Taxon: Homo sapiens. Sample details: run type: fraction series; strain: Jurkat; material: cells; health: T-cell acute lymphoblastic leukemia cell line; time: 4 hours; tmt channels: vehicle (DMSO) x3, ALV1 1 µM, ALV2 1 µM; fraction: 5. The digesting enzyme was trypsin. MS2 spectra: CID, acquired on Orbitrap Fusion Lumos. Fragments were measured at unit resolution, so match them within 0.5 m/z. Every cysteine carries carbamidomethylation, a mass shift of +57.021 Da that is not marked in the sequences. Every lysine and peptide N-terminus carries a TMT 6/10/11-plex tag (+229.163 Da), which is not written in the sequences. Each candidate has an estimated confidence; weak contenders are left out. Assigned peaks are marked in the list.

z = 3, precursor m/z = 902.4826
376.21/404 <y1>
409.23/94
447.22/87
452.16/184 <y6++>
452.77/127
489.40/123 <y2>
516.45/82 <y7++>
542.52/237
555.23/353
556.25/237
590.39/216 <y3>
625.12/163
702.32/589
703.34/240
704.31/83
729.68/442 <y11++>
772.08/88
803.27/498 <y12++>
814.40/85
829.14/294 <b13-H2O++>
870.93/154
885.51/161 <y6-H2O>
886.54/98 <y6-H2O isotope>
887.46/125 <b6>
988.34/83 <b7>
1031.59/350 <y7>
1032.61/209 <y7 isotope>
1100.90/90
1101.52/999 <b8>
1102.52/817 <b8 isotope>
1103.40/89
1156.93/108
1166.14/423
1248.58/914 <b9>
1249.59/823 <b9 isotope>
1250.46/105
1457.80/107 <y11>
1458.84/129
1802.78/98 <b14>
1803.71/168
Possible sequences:
1) ENEGDITIFPESLQPSETLK - 0.90
Calculated mass: 2704.4213 Da
Precursor error: +1.7 ppm
Explained intensity: 66%
Bond coverage: 9 of 19
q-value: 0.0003
Protein match: SCL-interrupting locus protein (STIL, Q15468)
Residues: 1244-1263
Species: Homo sapiens
Neutral mass: 2704.426 Da